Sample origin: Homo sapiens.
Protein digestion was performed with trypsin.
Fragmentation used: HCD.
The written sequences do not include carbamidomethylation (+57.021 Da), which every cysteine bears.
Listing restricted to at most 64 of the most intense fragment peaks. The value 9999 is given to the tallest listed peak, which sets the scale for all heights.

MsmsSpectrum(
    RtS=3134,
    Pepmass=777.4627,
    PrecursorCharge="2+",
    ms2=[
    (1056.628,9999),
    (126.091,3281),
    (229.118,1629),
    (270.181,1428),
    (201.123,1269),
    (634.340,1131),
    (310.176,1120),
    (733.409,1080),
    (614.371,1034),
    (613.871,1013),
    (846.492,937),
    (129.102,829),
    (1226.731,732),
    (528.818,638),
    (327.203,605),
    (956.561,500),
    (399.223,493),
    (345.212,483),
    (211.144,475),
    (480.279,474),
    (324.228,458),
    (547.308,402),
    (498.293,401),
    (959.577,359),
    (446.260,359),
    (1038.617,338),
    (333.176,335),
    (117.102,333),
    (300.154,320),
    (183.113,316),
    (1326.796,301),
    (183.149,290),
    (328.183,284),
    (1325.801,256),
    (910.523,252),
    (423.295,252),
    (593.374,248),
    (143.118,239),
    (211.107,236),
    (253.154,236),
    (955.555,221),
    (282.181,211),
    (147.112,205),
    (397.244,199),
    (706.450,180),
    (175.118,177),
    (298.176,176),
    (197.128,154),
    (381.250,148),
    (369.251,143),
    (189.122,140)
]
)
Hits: {"EVVK[Acetyl]PLLVSTLGEK": 0.99}
Modifications: acetylation on K4 | Formula: C71H124N16O22 | Theoretical neutral mass: 1552.9076 Da | Precursor mass error: +2.1 ppm | Cleavages seen: 11 of 13 | Protein match: Methyl-CpG-binding protein 2 (MECP2, P51608) | Position in protein: 318-331 | Taxon: Homo sapiens | Observed mass: 1552.911 Da | Order not fixed by the main ion series: E1-V2, G12-E13
Peak annotations: 126.091 = imm(K(ac)-17); 129.102 = y(1)-18; 143.118 = imm(K(ac)); 147.112 = y(1); 183.149 = internal PL-28; 201.123 = a(2); 211.107 = b(2)-18; 211.144 = internal PL; 229.118 = b(2); 270.181 = internal VK[Acetyl]; 300.154 = internal LGE; 310.176 = b(3)-18; 324.228 = internal PLL; 328.183 = b(3); 333.176 = y(3); 369.251 = internal VVK[Acetyl]; 381.250 = internal K[Acetyl]PL; 423.295 = internal PLLV; 446.260 = y(4); 480.279 = b(4)-18; 498.293 = b(4); 528.818 = y(10)^2; 547.308 = y(5); 613.871 = y(11)^2; 614.371 = y(11)^2 M+1; 634.340 = y(6); 733.409 = y(7); 846.492 = y(8); 959.577 = y(9); 1038.617 = y(10)-18; 1056.628 = y(10); 1226.731 = y(11); 1325.801 = y(12); 1326.796 = y(12) M+1